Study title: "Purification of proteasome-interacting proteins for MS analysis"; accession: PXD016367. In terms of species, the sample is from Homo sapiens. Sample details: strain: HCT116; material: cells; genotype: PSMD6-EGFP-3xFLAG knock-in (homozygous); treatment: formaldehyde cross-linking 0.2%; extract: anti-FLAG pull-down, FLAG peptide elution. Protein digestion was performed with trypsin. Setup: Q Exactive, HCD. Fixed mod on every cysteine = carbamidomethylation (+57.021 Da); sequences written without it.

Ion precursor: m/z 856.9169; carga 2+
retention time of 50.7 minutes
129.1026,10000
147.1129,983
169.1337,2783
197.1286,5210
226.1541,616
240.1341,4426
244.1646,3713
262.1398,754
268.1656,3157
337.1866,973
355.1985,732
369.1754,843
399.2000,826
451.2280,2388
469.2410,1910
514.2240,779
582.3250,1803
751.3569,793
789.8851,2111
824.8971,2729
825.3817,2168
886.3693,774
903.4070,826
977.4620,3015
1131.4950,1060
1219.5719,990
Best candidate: (+26)-VAASNIVQM(ox)KDDHDK (prob. 0.90)
Modifications: an acetaldehyde adduct on the N-terminus and oxidation on M9; Precursor mass error: -0.4 ppm; Intensity explained: 59%; Backbone bonds with an ion: 9 of 14; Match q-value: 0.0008
Annotated peaks: 129.1026 y1-H2O, 147.1129 y1, 169.1337 a2, 197.1286 b2, 262.1398 y2, 268.1656 b3, 337.1866 b4-H2O, 355.1985 b4, 399.2000 y3, 451.2280 b5-H2O, 469.2410 b5, 514.2240 y4, 582.3250 b6, 886.3693 y7-H2O